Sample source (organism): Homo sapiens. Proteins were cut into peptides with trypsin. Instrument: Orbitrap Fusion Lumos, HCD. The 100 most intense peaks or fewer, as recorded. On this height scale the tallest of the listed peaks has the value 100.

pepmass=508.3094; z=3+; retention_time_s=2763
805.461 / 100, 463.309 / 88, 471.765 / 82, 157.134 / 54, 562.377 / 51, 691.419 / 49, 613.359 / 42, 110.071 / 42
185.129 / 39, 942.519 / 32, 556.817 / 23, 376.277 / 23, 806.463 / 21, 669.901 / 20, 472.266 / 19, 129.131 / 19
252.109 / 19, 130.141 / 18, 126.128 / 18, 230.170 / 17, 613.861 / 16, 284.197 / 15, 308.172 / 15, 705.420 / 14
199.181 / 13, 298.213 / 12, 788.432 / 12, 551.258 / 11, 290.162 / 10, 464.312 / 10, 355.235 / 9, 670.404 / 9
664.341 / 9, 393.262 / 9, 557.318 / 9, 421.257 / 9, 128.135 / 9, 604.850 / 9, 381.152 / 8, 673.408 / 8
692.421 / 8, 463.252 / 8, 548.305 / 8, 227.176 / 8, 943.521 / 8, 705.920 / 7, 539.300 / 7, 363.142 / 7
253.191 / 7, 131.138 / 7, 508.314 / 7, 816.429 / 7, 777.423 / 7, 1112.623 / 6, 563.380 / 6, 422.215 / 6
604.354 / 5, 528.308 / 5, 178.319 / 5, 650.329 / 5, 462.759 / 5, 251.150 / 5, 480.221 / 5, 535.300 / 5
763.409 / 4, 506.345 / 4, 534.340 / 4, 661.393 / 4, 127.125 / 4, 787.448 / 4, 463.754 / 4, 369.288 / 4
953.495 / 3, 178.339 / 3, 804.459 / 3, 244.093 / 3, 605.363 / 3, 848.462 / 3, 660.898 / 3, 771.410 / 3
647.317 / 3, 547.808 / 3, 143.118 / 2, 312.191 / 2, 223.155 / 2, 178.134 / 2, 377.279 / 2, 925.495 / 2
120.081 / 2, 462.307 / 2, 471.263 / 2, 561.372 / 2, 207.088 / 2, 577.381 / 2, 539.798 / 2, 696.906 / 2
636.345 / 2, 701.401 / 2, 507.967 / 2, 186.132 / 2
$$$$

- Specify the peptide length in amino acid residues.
  Number of residues: 12.

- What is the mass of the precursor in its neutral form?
  The neutral mass is 1521.906 Da, from (m/z − 1.00728) × 3.

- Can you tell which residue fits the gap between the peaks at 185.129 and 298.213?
  The two peaks differ by 113.084; this matches leucine or isoleucine (L/I), residue mass 113.084.

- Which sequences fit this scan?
  LAILGIHNEVSK(tmt), 99%

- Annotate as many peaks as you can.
  805.461 = y(5) | 463.309 = y(2) | 471.765 = y(6)²⁺ | 157.134 = a(2) | 562.377 = y(3) | 691.419 = y(4) | 613.359 = y(9)²⁺ | 110.071 = immonium H | 185.129 = b(2) | 942.519 = y(6) | 556.817 = y(8)²⁺ | 376.277 = y(1) | 806.463 = y(5) isotope | 669.901 = y(10)²⁺ | 472.266 = y(6)²⁺ isotope | 129.131 = tag reporter | 252.109 = internal HN | 130.141 = tag reporter | 126.128 = tag reporter | 230.170 = intact tag | 613.861 = y(9)²⁺ isotope | 284.197 = internal ILG | 308.172 = internal GIH | 705.420 = y(11)²⁺ | 199.181 = internal IL-CO | 298.213 = b(3) | 788.432 = y(5)-NH3 | 464.312 = y(2) isotope | 355.235 = internal AILG | 670.404 = y(10)²⁺ isotope | 557.318 = y(8)²⁺ isotope | 421.257 = internal LGIH | 128.135 = tag reporter | 604.850 = y(9)-NH3²⁺ | 381.152 = internal HNE | 673.408 = y(4)-H2O | 692.421 = y(4) isotope | 463.252 = y(6)-NH3²⁺ | 548.305 = y(8)-NH3²⁺ | 227.176 = internal IL | 943.521 = y(6) isotope | 705.920 = y(11)²⁺ isotope | 363.142 = internal HNE-H2O | 131.138 = tag reporter | 508.314 = prec³⁺ | 1112.623 = y(8) | 563.380 = y(3) isotope | 422.215 = internal GIHN | 604.354 = y(9)-H2O²⁺ | 528.308 = y(7)²⁺ | 462.759 = y(6)-H2O²⁺ | 251.150 = internal IH | 480.221 = internal HNEV | 661.393 = y(10)-NH3²⁺ | 127.125 = tag reporter | 787.448 = y(5)-H2O | 463.754 = y(6)-NH3²⁺ isotope | 244.093 = internal NE | 660.898 = y(10)-H2O²⁺ | 547.808 = y(8)-H2O²⁺ | 223.155 = y(2)-H2O²⁺ | 377.279 = y(1) isotope | 925.495 = y(6)-NH3 | 696.906 = y(11)-NH3²⁺ | 186.132 = b(2) isotope

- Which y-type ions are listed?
  y1, y2, y3, y4, y5, y6, y7, y8, y9, y10 and y11.

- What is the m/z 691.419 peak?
  m/z 691.419: y(4), the last 4 residues (EVSK), charge 1+.

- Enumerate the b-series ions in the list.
  b2 and b3.